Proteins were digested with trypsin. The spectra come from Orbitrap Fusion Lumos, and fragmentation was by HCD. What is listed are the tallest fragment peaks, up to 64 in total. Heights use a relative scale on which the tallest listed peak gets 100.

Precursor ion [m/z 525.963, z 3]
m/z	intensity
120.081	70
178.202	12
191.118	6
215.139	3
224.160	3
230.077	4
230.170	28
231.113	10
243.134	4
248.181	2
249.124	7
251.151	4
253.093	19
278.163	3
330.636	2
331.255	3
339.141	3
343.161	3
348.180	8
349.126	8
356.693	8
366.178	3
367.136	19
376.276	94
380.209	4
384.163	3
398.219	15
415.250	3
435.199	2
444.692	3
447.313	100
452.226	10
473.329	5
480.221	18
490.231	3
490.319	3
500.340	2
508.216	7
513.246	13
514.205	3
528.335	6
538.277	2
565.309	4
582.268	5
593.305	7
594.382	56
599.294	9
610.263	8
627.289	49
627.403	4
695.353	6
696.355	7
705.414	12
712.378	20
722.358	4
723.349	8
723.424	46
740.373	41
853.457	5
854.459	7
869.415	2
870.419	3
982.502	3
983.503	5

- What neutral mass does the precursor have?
  Using (m/z − 1.00728) × 3, the mass is 1574.867 Da.

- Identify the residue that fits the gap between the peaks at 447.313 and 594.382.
  The step is 147.069; phenylalanine (F) has residue mass 147.068 and matches it.

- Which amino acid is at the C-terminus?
  That is lysine (K).

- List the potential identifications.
  - FLHDNIIEFAK(+229.16) [high]

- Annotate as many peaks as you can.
  y2 (447.31) | y1 (376.28) | imm(F) (120.08) | y3 (594.38) | b5 (627.29) | y4 (723.42) | b6 (740.37) | cleaved tag (230.17) | a6 (712.38) | int HD (253.09) | int HDN (367.14) | int LHDN (480.22) | b3 (398.22) | b4 (513.25) | y4-H2O (705.41) | a5 (599.29) | b5-NH3 (610.26) | b6-NH3 (723.35) | b7 (853.46) | int IE (243.13) | int LH (251.15) | int DN (230.08) | b3-H2O (380.21) | b6-H2O (722.36) | int LHD (366.18) | int DNI (343.16) | int IE-CO (215.14) | b8 (982.50) | y2^2 (224.16)

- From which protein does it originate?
  Ethanolamine-phosphate phospho-lyase (Etnppl, Q8BWU8), residues 83 to 93.

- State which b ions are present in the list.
  b3, b4, b5, b6, b7 and b8.